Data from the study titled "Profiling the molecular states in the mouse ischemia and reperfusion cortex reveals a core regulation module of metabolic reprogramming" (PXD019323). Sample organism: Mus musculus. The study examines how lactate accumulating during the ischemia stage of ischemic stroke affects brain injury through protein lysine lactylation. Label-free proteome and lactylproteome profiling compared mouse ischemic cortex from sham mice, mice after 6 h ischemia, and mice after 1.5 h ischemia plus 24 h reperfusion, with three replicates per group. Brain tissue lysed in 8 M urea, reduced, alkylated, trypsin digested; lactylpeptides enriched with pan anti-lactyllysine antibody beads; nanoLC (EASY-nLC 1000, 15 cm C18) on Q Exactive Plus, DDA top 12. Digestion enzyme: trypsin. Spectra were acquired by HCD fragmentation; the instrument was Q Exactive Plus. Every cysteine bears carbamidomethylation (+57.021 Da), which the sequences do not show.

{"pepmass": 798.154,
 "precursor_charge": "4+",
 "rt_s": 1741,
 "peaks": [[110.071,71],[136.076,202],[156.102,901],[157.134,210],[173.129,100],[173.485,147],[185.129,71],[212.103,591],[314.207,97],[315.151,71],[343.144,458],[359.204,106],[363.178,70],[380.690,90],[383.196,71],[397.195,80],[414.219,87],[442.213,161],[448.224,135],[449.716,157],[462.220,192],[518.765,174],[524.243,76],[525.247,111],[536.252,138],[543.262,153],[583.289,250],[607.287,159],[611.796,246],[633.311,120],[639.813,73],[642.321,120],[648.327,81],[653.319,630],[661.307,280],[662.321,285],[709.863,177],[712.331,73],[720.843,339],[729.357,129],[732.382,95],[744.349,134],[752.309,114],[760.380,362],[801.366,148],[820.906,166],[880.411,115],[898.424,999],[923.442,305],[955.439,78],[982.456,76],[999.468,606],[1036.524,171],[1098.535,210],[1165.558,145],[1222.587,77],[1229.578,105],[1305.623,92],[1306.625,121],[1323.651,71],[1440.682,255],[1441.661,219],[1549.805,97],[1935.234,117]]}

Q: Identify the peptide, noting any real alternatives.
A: ALSDHHVYLEGTLLK(lac)PNMVTPGHACTQK
ID confidence: 0.90
Next best: n/a

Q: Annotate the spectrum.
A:
imm(H)	110.071
imm(Y)	136.076
a2	157.134
b2	185.129
int. PN	212.103
int. LK(lac)	314.207
int. PNM	343.144
int. PGHA	363.178
b7++	380.690
int. PNMV	442.213
y8++	449.716
b8++	462.220
b9++	518.765
b5	524.243
y4	536.252
int. K(lac)PNM	543.262
b10++	583.289
y5	607.287
b11++	611.796
a6	633.311
b12-H2O++	653.319
b6	661.307
b12++	662.321
b13-H2O++	709.863
y13-NH3++	712.331
y13++	720.843
a7	732.382
y6	744.349
b7	760.380
y7	801.366
y14++	820.906
y8-H2O	880.411
y8	898.424
b8	923.442
y9-NH3	982.456
y9	999.468
b9	1036.524
y10	1098.535
b10	1165.558
b11	1222.587
y11	1229.578
b12-H2O	1305.623
b12-H2O isotope	1306.625
b12	1323.651
y13	1440.682
b14	1549.805

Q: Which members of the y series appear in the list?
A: y4, y5, y6, y7, y8, y9, y10, y11, y13 and y14.

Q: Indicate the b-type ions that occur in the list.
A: b2, b5, b6, b7, b8, b9, b10, b11, b12 and b14.

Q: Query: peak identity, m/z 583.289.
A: The peak at m/z 583.289 is the ion b10++, which here means the first 10 residues (ALSDHHVYLE), charge 2+.